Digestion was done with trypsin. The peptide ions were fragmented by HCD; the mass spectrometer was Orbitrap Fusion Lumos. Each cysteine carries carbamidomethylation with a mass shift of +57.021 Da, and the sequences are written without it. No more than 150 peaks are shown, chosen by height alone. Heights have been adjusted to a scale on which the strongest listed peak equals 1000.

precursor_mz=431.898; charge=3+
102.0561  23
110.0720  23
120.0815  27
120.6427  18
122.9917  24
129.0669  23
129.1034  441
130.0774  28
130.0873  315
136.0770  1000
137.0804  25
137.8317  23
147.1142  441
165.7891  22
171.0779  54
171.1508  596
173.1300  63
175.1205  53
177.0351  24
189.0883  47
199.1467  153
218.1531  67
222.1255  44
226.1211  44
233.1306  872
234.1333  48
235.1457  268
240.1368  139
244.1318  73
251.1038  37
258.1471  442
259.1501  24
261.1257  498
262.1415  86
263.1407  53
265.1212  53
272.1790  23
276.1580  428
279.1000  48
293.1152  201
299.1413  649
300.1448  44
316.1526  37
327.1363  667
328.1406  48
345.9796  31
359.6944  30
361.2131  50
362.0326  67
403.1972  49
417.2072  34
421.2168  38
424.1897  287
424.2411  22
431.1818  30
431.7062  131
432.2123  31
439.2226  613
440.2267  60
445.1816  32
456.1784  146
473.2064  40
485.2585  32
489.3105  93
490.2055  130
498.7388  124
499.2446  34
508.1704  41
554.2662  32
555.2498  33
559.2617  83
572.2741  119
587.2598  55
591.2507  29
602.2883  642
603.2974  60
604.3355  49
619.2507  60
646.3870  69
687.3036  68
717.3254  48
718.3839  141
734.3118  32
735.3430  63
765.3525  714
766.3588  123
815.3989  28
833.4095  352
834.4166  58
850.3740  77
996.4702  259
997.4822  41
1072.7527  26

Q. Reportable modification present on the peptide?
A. No reportable modification.

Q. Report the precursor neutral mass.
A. 1292.672 Da, calculated as (m/z − 1.00728) × 3.

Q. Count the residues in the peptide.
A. Number of residues: 11.

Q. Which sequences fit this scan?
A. VVVYDNDKVDK
Confidence: 0.99

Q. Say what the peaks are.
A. 136.0770 = immonium Y, 171.1508 = a2, 129.1034 = y1-H2O, 147.1142 = y1, 833.4095 = y7, 130.0873 = y1-NH3, 996.4702 = y8, 199.1467 = b2, 718.3839 = y6, 498.7388 = y8(2+), 489.3105 = y4, 262.1415 = y2, 244.1318 = y2-H2O, 834.4166 = y7 13C, 361.2131 = y3, 604.3355 = y5, 997.4822 = y8 13C, 508.1704 = internal YDND, 473.2064 = internal DNDK, 499.2446 = y8(2+) 13C, 417.2072 = y7(2+), 359.6944 = y6(2+), 815.3989 = y7-H2O, 137.0804 = immonium Y 13C

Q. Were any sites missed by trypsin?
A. 1, located after K8.

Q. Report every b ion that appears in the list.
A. b2.

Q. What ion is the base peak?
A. At m/z 136.0770 the ion is immonium Y, which denotes the immonium ion of tyrosine.

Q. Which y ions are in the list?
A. y1, y2, y3, y4, y5, y6, y7 and y8.